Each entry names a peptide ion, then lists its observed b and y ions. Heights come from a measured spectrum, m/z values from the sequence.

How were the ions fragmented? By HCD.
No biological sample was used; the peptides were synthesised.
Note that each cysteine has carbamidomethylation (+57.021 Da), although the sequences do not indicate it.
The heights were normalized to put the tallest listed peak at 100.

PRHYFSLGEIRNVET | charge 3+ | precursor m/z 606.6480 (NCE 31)
120.066 88% = y1
249.108 6% = y2
254.161 16% = b2
277.645 21% = b4(2+)
351.180 43% = b5(2+)
391.220 35% = b3
394.696 87% = b6(2+)
451.238 24% = b7(2+)
479.748 15% = b8(2+)
544.270 19% = b9(2+)
554.283 42% = b4
600.812 3% = b10(2+)
618.321 15% = y5
678.862 10% = b11(2+)
701.352 23% = b5
731.405 31% = y6
735.884 59% = b12(2+)
782.891 3% = y13(2+)
785.418 51% = b13(2+)
788.384 35% = b6
849.939 100% = b14(2+)
860.447 21% = y7
901.468 8% = b7
917.469 95% = y8
958.489 3% = b8
1030.553 22% = y9
1087.532 6% = b9
1117.585 19% = y10

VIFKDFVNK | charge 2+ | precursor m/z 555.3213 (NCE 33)
147.113 18% = y1
213.160 39% = b2
261.156 28% = y2
360.224 11% = y3
375.713 4% = b6(2+)
449.245 29% = y7(2+)
505.787 19% = y8(2+)
507.293 18% = y4
603.350 8% = b5
622.320 39% = y5
750.414 46% = y6
849.487 7% = b7
897.483 100% = y7
963.530 2% = b8
1010.567 11% = y8

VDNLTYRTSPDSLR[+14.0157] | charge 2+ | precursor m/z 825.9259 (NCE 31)
189.135 14% = y1
215.103 1% = b2
329.146 7% = b3
389.251 29% = y3
554.791 1% = y9(2+)
601.330 2% = y5
688.362 3% = y6
718.878 100% = y12(2+)
776.392 1% = y13(2+)
789.410 6% = y7
862.442 2% = b7
1050.521 3% = b9
1262.601 24% = b11
1349.633 1% = b12
1462.717 4% = b13

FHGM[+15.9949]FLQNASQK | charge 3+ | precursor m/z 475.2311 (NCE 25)
147.113 5% = y1
245.099 2% = b4(2+)
274.145 2% = y5(2+)
275.171 4% = y2
285.135 7% = b2
318.634 8% = b5(2+)
338.175 5% = y6(2+)
342.156 2% = b3
362.203 21% = y3
375.176 17% = b6(2+)
394.717 1% = y7(2+)
433.241 22% = y4
439.205 7% = b7(2+)
489.191 18% = b4
496.226 6% = b8(2+)
531.745 5% = b9(2+)
547.283 72% = y5
636.260 100% = b5
675.342 65% = y6
749.344 24% = b6
877.403 5% = b7

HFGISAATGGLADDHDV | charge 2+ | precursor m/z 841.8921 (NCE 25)
285.135 100% = b2
342.156 13% = b3
370.172 12% = y3
455.240 47% = b4
485.199 19% = y4
542.272 16% = b5
600.226 9% = y5
613.309 18% = b6
671.263 20% = y6
684.346 15% = b7
725.839 39% = b15(2+)
773.363 14% = y16(2+)
783.353 74% = b16(2+)
785.394 29% = b8
898.390 33% = y9
899.437 10% = b10
999.438 32% = y10
1070.475 23% = y11
1083.558 10% = b12
1141.512 23% = y12
1198.585 15% = b13
1228.544 33% = y13
1313.612 22% = b14
1398.650 57% = y15